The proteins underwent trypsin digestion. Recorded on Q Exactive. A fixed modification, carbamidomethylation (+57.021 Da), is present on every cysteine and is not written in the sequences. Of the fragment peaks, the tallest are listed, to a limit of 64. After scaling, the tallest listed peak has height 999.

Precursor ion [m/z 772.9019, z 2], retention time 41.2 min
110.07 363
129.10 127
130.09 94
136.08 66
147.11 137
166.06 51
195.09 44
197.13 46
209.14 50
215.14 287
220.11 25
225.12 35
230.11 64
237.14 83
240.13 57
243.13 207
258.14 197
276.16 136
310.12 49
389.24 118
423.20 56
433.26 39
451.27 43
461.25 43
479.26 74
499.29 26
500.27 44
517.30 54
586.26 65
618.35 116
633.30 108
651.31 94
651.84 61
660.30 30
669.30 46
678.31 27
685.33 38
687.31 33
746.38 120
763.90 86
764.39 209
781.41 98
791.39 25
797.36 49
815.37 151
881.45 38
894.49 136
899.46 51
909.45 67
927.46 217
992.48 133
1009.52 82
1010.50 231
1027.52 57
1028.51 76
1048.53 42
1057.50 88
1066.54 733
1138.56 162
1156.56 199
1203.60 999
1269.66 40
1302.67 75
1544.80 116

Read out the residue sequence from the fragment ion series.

Charge 2+ and m/z 772.9019 put the neutral mass of the precursor at 1543.789 Da.

Series: y; read from: C-terminus; start: water plus a proton (19.018):
y1 147.11: +128.09 = K
y2 276.16: +129.05 = E
y3 389.24: +113.08 = L/I
y4 517.30: +128.06 = Q
y5 618.35: +101.05 = T
y6 781.41: +163.06 = Y
y7 894.49: +113.08 = L/I
y8 1009.52: +115.03 = D
y9 1066.54: +57.02 = G
y10 1203.60: +137.06 = H
y11 1302.67: +99.07 = V
Step from the final y ion to the whole peptide (MH+): 242.13 = a gap that may be E + L/I, or K + N (this step gives no order)

b ions: N-terminus first, starting mass one proton (1.007):
b2 243.13: +242.12 = a gap that may be E + L/I, or K + N (this step gives no order)
b4 479.26: +236.13 = a gap that may be H + V (this step gives no order)
b6 651.31: +172.05 = a gap that may be D + G (this step gives no order)
b7 764.39: +113.08 = L/I
b8 927.46: +163.07 = Y
b9 1028.51: +101.05 = T
b10 1156.56: +128.05 = Q
b11 1269.66: +113.10 = L/I
From the end of the b ladder to the whole peptide (MH+, less water): 257.13 = a gap that may be A + W, or E + K (this step gives no order)

Reading, N- to C-terminus: <242.12>VHGDLYTQLEK (unresolved stretches are given as masses). I and L are not distinguished.

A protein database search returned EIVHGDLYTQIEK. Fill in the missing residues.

242.12 = EI (calculated 242.127)
Calculated mass 1543.788 Da; observed 1543.789 Da.

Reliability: 99%
Ion assignments:
1203.60 → y10
1066.54 → y9
110.07 → Imm-H
215.14 → a2
1010.50 → b9-H2O
927.46 → b8
764.39 → b7
243.13 → b2
1156.56 → b10
258.14 → y2-H2O
1138.56 → b10-H2O
147.11 → y1
276.16 → y2
894.49 → y7
129.10 → y1-H2O
746.38 → b7-H2O
389.24 → y3
1544.80 → precursor
618.35 → y5
633.30 → b6-H2O
781.41 → y6
651.31 → b6
130.09 → y1-NH3
763.90 → precursor-H2O(2+)
237.14 → VH internal
1009.52 → y8
1028.51 → b9
1302.67 → y11
479.26 → b4
909.45 → b8-H2O
136.08 → Imm-Y
230.11 → TQ internal
651.84 → y11(2+)
423.20 → HGDL internal
517.30 → y4
899.46 → a8
209.14 → VH-CO internal
310.12 → HGD internal
500.27 → y4-NH3
195.09 → HG internal
451.27 → a4
461.25 → b4-H2O
1048.53 → y9-H2O
1269.66 → b11
225.12 → b2-H2O
499.29 → y4-H2O